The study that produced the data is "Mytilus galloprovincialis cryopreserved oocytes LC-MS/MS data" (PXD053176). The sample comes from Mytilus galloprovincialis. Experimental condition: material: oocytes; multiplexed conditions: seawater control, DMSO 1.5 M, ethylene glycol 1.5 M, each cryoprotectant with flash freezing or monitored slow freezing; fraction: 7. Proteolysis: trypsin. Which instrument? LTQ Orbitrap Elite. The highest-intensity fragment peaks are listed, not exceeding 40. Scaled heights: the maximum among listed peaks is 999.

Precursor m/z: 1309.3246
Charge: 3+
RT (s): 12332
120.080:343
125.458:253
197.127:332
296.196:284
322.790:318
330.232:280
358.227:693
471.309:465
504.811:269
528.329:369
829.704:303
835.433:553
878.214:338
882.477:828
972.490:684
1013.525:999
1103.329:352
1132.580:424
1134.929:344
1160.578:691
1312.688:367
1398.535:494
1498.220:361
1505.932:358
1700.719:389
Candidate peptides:
1. [TMT6plex]-QLGPQEMFPVVLGDMDASGNLNANIIHAFSQNIR: probable, 90%
Modified residues: a TMT 6/10/11-plex tag on the N-terminus | Monoisotopic mass: 3924.9818 Da | Bonds covered: 9 of 33 | Protein match: Mitochondrial import receptor subunit TOM40 (MGAL_10B074369, A0A8B6EVJ7) | Residues: 112-145 | Organism: Mytilus galloprovincialis | Order not fixed by the main ion series: P4-E6, P9-A23, N24-I26, A28-R34
Ion assignments:
mz,ion
120.080,F immonium
197.127,internal PV
296.196,internal PVV
330.232,a1
358.227,b1
471.309,b2
528.329,b3
835.433,y7
882.477,b6
972.490,y8
1013.525,b7
1160.578,b8
1312.688,y11